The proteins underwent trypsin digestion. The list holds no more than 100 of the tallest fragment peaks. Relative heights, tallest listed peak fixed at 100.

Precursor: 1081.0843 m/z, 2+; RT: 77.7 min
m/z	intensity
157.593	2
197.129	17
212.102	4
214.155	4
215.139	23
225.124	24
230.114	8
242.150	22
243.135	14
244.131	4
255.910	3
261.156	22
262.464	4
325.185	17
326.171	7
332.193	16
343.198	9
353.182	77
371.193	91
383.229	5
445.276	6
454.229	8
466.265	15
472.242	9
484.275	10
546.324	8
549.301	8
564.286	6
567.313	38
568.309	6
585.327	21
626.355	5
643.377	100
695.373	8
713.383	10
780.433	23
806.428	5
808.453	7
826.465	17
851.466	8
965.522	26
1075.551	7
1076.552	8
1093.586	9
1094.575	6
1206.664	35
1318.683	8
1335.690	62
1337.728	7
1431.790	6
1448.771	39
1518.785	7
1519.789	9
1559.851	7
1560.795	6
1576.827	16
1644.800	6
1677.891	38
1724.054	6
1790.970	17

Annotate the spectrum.
212.102: internal TQ-H2O; 214.155: internal LQ-CO; 215.139: a(2); 225.124: b(2)-H2O; 230.114: internal TQ; 242.150: internal LQ; 243.135: b(2); 244.131: y(2)-NH3; 261.156: y(2); 332.193: y(3); 343.198: a(3); 353.182: b(3)-H2O; 371.193: b(3); 383.229: internal PTLA; 445.276: y(4); 466.265: b(4)-H2O; 472.242: internal TQIE; 484.275: b(4); 546.324: y(5); 567.313: b(5)-H2O; 585.327: b(5); 626.355: y(6)-NH3; 643.377: y(6); 695.373: b(6)-H2O; 713.383: b(6); 780.433: y(7); 808.453: b(7)-H2O; 826.465: b(7); 851.466: y(8); 965.522: y(9); 1075.551: y(10)-H2O; 1076.552: y(10)-NH3; 1093.586: y(10); 1206.664: y(11); 1318.683: y(12)-NH3; 1335.690: y(12); 1448.771: y(13); 1518.785: b(13); 1519.789: b(13) M+1; 1576.827: y(14); 1677.891: y(15); 1790.970: y(16)

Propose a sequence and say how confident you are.
- ELQITQIELQNAHPTLANK (almost certain, 99%)